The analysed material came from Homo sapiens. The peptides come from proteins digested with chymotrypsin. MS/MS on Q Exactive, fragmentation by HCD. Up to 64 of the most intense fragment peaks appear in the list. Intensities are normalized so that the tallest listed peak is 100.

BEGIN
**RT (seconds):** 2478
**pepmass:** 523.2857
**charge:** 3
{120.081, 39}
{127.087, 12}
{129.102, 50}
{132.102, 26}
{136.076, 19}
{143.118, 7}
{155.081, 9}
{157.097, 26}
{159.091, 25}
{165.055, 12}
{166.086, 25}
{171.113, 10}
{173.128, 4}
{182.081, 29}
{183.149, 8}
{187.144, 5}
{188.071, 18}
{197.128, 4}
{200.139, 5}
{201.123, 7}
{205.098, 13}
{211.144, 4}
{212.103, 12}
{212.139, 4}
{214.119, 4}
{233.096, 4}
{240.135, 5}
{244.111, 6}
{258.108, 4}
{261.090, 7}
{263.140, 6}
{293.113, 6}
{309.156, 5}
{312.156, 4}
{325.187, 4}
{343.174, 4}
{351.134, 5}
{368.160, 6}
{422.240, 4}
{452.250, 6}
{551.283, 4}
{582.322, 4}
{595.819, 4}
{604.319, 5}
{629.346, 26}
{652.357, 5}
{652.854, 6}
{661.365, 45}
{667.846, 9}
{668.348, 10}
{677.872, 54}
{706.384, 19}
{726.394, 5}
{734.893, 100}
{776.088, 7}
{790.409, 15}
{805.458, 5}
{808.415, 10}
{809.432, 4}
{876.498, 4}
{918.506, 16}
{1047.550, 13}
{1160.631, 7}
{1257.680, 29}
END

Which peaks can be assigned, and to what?
166.09 → y1
661.37 → y5
790.41 → y6
918.51 → y7
1047.55 → y8
1257.68 → y10
629.35 → y10(2+)
677.87 → y11(2+)
452.25 → y11(3+)
706.38 → y12(2+)
734.89 → y13(2+)
157.10 → b2
214.12 → b3
129.10 → a2
127.09 → GP-CO internal
155.08 → GP internal
183.15 → PL-CO internal
211.14 → PL internal
212.10 → GGP internal
309.16 → GGPP internal
120.08 → F immonium

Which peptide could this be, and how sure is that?
VGGPPLEKEPRELF
Chance of being right: 0.99